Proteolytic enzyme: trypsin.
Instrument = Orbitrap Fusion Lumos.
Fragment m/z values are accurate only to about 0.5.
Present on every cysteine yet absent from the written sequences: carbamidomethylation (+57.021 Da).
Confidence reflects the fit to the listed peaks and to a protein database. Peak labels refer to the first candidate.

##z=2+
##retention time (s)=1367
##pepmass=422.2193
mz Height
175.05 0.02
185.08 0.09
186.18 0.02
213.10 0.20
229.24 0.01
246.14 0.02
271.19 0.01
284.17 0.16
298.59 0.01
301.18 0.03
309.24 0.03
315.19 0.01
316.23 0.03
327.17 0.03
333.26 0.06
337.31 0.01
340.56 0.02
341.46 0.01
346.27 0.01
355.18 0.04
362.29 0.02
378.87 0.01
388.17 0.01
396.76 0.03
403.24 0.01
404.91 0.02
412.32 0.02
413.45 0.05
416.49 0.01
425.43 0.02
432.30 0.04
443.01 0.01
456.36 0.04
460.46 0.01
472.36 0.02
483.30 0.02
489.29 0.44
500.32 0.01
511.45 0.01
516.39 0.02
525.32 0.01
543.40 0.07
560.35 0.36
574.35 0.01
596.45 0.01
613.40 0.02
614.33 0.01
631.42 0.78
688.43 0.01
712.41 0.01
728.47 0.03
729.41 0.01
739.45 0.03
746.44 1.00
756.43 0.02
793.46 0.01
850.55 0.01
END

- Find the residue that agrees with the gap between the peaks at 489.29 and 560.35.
  The residue mass of alanine (A) is 71.04, which matches the gap of 71.06.

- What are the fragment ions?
  - 175.05: y1+
- 333.26: y3+
- 432.30: y4+
- 489.29: y5+
- 560.35: y6+
- 631.42: y7+
- 746.44: y8+
- 213.10: b2+
- 284.17: b3+
- 355.18: b4+
- 412.32: b5+
- 543.40: y6-NH3+
- 613.40: y7-H2O+
- 728.47: y8-H2O+
- 185.08: a2+
- 327.17: a4+
- 483.30: a6+
- 413.45: parent-H2O++

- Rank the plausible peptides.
  PDAAGVSAR 99%

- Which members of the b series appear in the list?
  b2, b3, b4 and b5.

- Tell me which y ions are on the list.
  y1, y3, y4, y5, y6, y7 and y8.

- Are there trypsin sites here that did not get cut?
  Missed cleavages: none.